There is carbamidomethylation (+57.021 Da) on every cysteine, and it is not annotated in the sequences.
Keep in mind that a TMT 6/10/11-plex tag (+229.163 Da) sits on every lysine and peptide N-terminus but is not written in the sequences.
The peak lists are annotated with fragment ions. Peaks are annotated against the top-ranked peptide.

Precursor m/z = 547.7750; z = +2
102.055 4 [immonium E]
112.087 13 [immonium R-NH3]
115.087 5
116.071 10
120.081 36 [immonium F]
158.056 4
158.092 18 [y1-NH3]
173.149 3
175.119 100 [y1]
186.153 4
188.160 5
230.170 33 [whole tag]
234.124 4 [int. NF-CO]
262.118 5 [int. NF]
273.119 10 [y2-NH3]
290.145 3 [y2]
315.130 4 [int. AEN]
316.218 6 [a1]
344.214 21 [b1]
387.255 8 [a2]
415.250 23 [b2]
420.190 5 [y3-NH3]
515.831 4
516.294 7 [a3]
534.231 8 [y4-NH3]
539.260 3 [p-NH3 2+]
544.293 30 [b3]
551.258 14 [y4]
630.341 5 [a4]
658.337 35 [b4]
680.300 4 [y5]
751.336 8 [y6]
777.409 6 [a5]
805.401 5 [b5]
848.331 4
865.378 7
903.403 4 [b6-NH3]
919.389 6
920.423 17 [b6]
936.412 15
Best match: NAENFDR
Reliability: almost certain, 99%
Modifications: only the fixed ones
Formula: C43[13C]4H72N13[15N]O16
Calculated monoisotopic mass: 1093.5355 Da
Error: -0.1 ppm
Explained intensity: 87%
Cleavages seen: 6 of 6
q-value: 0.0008
Protein match: Isoform Beta-II of Protein kinase C beta type (PRKCB, P05771-2)
Organism: Homo sapiens
Observed mass: 1093.535 Da
Stretches of unproven order: none

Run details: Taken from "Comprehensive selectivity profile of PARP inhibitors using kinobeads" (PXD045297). The sample was taken from Homo sapiens. Enzyme used for proteolysis: trypsin.